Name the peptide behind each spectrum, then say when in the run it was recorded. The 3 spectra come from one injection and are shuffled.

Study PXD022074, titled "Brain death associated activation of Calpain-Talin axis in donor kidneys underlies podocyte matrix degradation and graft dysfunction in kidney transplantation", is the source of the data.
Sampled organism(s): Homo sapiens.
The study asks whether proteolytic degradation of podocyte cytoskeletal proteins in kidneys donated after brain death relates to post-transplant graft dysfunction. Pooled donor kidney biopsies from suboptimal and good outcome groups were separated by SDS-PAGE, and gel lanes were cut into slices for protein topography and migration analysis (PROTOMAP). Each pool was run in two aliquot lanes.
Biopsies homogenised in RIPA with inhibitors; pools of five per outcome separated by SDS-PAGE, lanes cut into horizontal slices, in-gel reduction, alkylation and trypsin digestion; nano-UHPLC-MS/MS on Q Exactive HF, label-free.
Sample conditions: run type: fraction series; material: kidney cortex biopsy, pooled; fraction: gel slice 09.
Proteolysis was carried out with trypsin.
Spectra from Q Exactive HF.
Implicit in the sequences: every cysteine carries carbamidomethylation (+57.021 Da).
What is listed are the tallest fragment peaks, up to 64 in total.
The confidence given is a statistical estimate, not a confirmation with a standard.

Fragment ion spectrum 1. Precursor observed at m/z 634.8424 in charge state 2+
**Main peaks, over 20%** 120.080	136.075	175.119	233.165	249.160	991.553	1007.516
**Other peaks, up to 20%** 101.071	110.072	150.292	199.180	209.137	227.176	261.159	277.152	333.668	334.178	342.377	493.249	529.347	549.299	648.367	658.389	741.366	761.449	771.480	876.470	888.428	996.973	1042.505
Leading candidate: ILGPFSNFFAR (0.98)
Assignments: 120.08 immonium F | 175.12 y1 | 1042.51 y9 | 876.47 b8 | 741.37 y6 | 888.43 y7 | 493.25 y8²⁺ | 199.18 a2 | 227.18 b2
Apparently also in the isolation window: FIMDLVSSLSR, 2+, precursor 634.34. Ions: 261.16 b2 | 549.30 y5 | 648.37 y6 | 761.45 y7 | 1007.52 y9
tR = 67.8 min

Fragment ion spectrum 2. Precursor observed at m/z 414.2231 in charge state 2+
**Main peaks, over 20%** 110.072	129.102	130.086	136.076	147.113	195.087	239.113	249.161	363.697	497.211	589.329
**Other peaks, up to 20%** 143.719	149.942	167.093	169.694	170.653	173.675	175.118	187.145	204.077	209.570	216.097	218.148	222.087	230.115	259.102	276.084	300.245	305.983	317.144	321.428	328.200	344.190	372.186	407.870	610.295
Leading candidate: THGSNIAK (0.99)
Assignments: 129.10 y1-H2O | 589.33 y6 | 239.11 b2 | 147.11 y1 | 110.07 immonium H | 363.70 y7²⁺ | 130.09 y1-NH3 | 497.21 b5 | 610.30 b6 | 218.15 y2 | 259.10 int GSN | 372.19 int GSNI
tR = 18.1 min

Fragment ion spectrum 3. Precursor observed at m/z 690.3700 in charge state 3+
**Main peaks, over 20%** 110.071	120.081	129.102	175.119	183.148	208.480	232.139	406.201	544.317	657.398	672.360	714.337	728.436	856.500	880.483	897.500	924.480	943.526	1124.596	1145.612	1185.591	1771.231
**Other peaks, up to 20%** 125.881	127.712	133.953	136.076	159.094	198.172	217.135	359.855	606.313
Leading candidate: GERELEPITTSQALQIAGR (0.99)
Assignments: 714.34 b6 | 728.44 y7 | 406.20 b7²⁺ | 544.32 y5 | 175.12 y1 | 943.53 y9 | 856.50 y8 | 232.14 y2 | 924.48 b8 | 657.40 y6 | 1145.61 y11
tR = 49.5 min